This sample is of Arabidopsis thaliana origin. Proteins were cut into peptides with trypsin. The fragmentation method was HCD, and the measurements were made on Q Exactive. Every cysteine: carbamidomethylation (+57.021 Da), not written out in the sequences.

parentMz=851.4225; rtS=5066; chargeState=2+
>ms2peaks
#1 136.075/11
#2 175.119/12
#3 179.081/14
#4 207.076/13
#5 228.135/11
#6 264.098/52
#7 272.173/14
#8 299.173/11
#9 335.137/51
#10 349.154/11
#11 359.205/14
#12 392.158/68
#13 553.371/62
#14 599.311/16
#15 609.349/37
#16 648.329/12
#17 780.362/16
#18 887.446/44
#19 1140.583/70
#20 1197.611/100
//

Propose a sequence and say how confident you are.
[Carbamyl]-YGAGIGPGVYDIHSPR
Assignment confidence: very likely, 90%

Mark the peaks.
[(175.119, "y1 +R"), (272.173, "y2 +P"), (359.205, "y3 +S"), (609.349, "y5 +IH"), (887.446, "y7 +YD"), (1140.583, "y10 +PGV"), (1197.611, "y11 +G"), (599.311, "y11++"), (207.076, "b1 +[Carbamyl]-Y"), (264.098, "b2 +G"), (335.137, "b3 +A"), (392.158, "b4 +G"), (179.081, "a1"), (228.135, "int GIG"), (299.173, "int GAGI"), (136.075, "imm Y")]